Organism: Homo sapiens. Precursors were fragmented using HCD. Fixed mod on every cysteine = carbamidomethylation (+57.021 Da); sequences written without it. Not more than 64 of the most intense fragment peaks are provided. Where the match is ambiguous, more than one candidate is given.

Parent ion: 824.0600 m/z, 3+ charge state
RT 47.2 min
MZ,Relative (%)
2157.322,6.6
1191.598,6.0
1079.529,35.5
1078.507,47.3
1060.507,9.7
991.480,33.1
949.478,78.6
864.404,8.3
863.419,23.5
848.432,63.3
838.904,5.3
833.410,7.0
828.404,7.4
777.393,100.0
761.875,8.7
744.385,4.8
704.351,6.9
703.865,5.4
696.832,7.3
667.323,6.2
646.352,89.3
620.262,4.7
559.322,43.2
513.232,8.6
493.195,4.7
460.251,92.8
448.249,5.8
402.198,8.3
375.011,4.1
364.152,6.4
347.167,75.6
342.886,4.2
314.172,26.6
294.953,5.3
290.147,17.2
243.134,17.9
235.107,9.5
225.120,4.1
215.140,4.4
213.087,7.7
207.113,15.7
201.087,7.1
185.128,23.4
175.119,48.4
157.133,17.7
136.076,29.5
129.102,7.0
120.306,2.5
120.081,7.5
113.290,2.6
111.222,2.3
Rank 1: YAEEKEIQSSNLETAMSVIGDR
Posterior probability: 0.99
Monoisotopic mass: 2469.1693 Da
Share of listed intensity explained: 78%
Protein match: Huntingtin-interacting protein K (HYPK, Q9NX55)
Taxon: Homo sapiens
Precursor neutral mass: 2469.158 Da
Residues whose order the peaks leave open: Y1-A2, K5-I7, S10-N11
Labelled peaks: 136.076 [immonium Y], 175.119 [y1+], 201.087 [internal AE], 207.113 [a2+], 215.140 [internal EI-CO], 235.107 [b2+], 243.134 [internal EI], 290.147 [y2+], 347.167 [y3+], 364.152 [b3+], 402.198 [internal SSNL], 460.251 [y4+], 493.195 [b4+], 559.322 [y5+], 646.352 [y6+], 696.832 [b12++], 777.393 [y7+], 848.432 [y8+], 863.419 [b7+], 949.478 [y9+], 991.480 [b8+], 1060.507 [b9-H2O+], 1078.507 [b9+], 1191.598 [y11+]